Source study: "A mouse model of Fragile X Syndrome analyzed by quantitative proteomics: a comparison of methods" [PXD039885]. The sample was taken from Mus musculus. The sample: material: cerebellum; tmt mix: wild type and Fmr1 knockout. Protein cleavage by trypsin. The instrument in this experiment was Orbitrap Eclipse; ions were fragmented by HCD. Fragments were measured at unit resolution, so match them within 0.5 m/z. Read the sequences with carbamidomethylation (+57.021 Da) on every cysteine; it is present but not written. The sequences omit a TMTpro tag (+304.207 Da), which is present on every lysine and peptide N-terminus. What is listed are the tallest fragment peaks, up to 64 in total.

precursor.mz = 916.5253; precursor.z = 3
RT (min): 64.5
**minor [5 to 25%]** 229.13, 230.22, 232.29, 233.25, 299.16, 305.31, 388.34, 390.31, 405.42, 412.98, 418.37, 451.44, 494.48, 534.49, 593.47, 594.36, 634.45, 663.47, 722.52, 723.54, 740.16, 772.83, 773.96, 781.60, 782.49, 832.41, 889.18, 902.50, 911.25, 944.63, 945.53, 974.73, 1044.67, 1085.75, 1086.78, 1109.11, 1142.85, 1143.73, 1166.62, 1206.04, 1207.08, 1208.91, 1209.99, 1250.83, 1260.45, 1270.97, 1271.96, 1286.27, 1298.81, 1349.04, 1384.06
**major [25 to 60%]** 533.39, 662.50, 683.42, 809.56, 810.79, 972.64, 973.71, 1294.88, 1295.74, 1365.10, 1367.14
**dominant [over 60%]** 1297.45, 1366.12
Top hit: LDEFYIGQIPLKEVTFAR - 99%
Mods: only the fixed ones; Mass error: -0.5 ppm; Share of listed intensity explained: 30%; Bonds covered: 11 of 17; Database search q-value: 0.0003; Protein's organism: Mus musculus; Measured neutral mass: 2746.554 Da; Order taken from the database: Q8-I9, P10-K12, T15-R18
Labelled peaks: {"405.42": "b4(2+)", "418.37": "b1", "494.48": "y4", "533.39": "b2", "534.49": "b2 iso1", "593.47": "y5", "662.50": "b3", "663.47": "b3 iso1", "722.52": "y6", "781.60": "a4", "809.56": "b4", "832.41": "y12(2+)", "944.63": "a5", "972.64": "b5", "1085.75": "b6", "1142.85": "b7", "1250.83": "y8-NH3", "1365.10": "y9", "1384.06": "b9"}